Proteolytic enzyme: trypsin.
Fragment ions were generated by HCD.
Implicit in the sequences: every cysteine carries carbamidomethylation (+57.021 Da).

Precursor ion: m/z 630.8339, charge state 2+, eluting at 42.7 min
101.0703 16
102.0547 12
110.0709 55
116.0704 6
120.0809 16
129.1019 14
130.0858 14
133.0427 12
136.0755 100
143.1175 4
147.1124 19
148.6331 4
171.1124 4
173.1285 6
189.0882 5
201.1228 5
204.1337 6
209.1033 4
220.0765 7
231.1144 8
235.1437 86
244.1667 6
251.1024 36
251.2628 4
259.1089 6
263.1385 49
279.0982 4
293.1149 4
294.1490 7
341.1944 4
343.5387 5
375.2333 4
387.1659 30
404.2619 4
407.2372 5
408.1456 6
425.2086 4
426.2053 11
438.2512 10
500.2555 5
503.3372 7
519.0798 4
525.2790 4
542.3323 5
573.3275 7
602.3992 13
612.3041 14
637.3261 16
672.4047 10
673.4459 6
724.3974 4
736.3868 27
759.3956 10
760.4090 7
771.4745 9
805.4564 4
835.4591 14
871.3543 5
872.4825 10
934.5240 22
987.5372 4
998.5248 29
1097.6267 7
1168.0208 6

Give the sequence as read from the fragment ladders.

A precursor at m/z 630.8339 with charge 2+ means a neutral mass of 1259.653 Da.

Reading from the C-terminal end, the y series starts at water plus a proton (19.018):
y1 147.1124: +128.0946 = K
y2 294.1490: +147.0366 = M(+15.99)
y3 407.2372: +113.0882 = L/I
y5 637.3261: +230.0889 = a gap (could be E + T, or M + V, in either order)
y6 736.3868: +99.0607 = V
y7 835.4591: +99.0723 = V
y8 998.5248: +163.0657 = Y
Delta (MH+ - last y): 262.14 = a gap (could be V + Y, in either order)

Take a proton (1.007) as the start and read the b series from the N-terminus:
b2 263.1385: +262.1312 = a gap (could be V + Y, in either order)
b3 426.2053: +163.0668 = Y
b4 525.2790: +99.0737 = V

So far the sequence reads <262.1312>YVV<230.0889>LM(+15.99)K, with masses in place of the unread parts. L stands for leucine or isoleucine, which have the same mass.

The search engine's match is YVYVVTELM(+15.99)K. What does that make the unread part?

Gap 262.1312 -> YV (262.132)
Gap 230.0889 -> TE (230.090)
The whole peptide comes to 1259.647 Da, against 1259.653 measured.

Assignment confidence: very strong, 99%
Peak annotations: Y immonium at 136.08 | a2 at 235.14 | b2 at 263.14 | y8 at 998.52 | y6 at 736.39 | y8-CH4SO at 934.52 | y1 at 147.11 | y5 at 637.33 | y1-H2O at 129.10 | y7 at 835.46 | y1-NH3 at 130.09 | E immonium at 102.05 | b3 at 426.21 | y2 at 294.15 | y5-CH4SO at 573.33 | int VT-CO at 173.13 | int VT at 201.12 | y3 at 407.24 | b4 at 525.28